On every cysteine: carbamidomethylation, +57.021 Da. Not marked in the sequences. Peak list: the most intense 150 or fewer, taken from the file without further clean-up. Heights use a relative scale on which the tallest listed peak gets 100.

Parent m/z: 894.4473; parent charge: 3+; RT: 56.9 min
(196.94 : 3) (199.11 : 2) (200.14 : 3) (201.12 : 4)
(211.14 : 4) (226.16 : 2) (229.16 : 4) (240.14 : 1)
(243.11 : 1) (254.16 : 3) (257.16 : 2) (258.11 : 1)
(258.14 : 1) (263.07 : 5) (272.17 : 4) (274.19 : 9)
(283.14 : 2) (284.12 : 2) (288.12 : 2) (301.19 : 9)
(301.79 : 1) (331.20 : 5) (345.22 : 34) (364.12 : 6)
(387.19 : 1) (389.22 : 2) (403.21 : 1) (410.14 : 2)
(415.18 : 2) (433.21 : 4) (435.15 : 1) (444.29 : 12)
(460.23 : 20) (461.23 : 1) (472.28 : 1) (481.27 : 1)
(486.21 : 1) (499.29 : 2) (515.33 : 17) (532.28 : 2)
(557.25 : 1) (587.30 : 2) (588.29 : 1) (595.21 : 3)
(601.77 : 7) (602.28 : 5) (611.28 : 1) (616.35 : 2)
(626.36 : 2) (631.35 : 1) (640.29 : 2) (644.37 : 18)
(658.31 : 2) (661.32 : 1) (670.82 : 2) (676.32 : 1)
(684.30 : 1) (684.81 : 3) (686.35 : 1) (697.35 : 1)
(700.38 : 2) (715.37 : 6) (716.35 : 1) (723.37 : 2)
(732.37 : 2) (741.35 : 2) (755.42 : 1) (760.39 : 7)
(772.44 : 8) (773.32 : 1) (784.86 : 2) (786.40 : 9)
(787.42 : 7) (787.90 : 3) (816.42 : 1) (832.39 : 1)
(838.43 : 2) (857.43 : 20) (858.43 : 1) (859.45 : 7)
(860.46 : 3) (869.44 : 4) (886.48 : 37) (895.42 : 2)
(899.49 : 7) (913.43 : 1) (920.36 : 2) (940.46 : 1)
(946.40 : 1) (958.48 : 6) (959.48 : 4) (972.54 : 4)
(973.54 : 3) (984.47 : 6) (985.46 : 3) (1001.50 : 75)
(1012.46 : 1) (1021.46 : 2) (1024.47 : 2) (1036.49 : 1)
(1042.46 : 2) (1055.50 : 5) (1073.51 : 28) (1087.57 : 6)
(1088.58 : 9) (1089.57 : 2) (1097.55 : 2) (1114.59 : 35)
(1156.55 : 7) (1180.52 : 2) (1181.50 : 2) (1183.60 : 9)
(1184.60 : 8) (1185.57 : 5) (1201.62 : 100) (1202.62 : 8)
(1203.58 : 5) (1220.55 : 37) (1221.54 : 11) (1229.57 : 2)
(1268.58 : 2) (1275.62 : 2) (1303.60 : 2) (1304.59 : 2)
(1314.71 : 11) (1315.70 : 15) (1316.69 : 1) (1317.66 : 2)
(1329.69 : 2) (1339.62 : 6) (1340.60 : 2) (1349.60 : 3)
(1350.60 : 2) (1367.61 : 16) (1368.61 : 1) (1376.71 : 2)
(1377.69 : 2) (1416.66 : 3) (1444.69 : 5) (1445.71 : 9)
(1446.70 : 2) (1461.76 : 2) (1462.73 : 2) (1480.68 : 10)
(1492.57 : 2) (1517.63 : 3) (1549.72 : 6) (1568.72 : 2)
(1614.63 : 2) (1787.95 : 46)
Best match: KATPTSEAATDM[+15.9949]FLSLDNQEAVAVR (90%)
Formula: C113H185N31O42S | Theoretical neutral mass: 2680.3014 Da | Precursor mass error: +7.0 ppm | Backbone bonds with an ion: 20 of 24 | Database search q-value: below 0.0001 | Protein: Importin N-terminal domain-containing protein (SMACR_03526, A0A8S9A677) | Species: Sordaria macrospora | Observed mass: 2680.320 Da | Stretches of unproven order: K1-A2, P4-T5, S6-E7, V24-R25
Interpreted peaks: int. TP (199.11) | b2 (200.14) | int. LS (201.12) | int. NQ (243.11) | y2-NH3 (257.16) | int. QE (258.11) | int. DM[+15.9949] (263.07) | y2 (274.19) | int. SEA (288.12) | b3 (301.19) | y3 (345.22) | int. TDM[+15.9949] (364.12) | int. TPTS (387.19) | int. DM[+15.9949]F (410.14) | int. PTSE (415.18) | int. ATDM[+15.9949] (435.15) | y4 (444.29) | b5-H2O (481.27) | b5 (499.29) | y5 (515.33) | int. PTSEAA (557.25) | b12-H2O++ (601.77) | y6-H2O (626.36) | y6 (644.37) | b13++ (684.30) | b7-H2O (697.35) | b7 (715.37) | y7 (772.44) | b8 (786.40) | b16-NH3++ (832.39) | b9 (857.43) | b9 13C (858.43) | y8-NH3 (869.44) | y8 (886.48) | b10-H2O (940.46) | b10 (958.48) | y9-NH3 (984.47) | y9 (1001.50) | b11-H2O (1055.50) | b11 (1073.51) | y10-NH3 (1097.55) | y10 (1114.59) | b12-CH4SO (1156.55) | y11-H2O (1183.60) | y11-H2O 13C (1184.60) | y11 (1201.62) | y11 13C (1202.62) | b12 (1220.55) | y24-NH3++ (1268.58) | y12 (1314.71) | a13 (1339.62) | b13-H2O (1349.60) | b13-H2O 13C (1350.60) | b13 (1367.61) | b13 13C (1368.61) | y13 (1461.76) | b15-H2O (1549.72)

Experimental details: The material is from Sordaria macrospora. Experimental condition: strain: R19027 (wild type); genotype: wild type; genome: PRJNA391581; material: mycelium; time: 7 days; medium: BMM liquid medium; method: trypsin digestion, pH 8. Enzymatic digestion was performed using trypsin.